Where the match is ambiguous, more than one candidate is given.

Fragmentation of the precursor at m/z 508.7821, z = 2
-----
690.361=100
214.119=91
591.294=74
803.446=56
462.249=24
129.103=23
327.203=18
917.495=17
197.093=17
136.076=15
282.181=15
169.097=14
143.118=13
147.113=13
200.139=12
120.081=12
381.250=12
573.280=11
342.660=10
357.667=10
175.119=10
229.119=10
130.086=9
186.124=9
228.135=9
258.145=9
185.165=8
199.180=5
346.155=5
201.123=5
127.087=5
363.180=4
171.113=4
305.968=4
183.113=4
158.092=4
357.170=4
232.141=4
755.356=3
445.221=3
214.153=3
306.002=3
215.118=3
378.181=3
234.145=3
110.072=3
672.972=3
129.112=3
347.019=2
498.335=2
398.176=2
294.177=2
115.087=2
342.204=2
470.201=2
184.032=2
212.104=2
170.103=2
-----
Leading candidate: VNIVEVMGR
How sure: secure, 99%
Next best: none
Mass error: +1.2 ppm; Bond coverage: 8 of 8; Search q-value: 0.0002; Organism: Clostridioides difficile; Order not fixed by the main ion series: none
Assigned peaks:
imm R: 129.112
y1-17: 158.092
y1: 175.119
a2: 186.124
b2-17: 197.093
int(NI-28): 200.139
int(VE-28): 201.123
b2: 214.119
int(NI): 228.135
int(VE): 229.119
y2: 232.141
b3: 327.203
int(IVE): 342.204
y3-17: 346.155
y3: 363.180
y4-17: 445.221
y4: 462.249
y5-18: 573.280
y5: 591.294
y6: 690.361
y7: 803.446
y8: 917.495

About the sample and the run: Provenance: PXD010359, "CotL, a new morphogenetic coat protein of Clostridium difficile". Origin (species): Clostridioides difficile 630. Digestion was done with trypsin. Acquired on Q Exactive HF with HCD.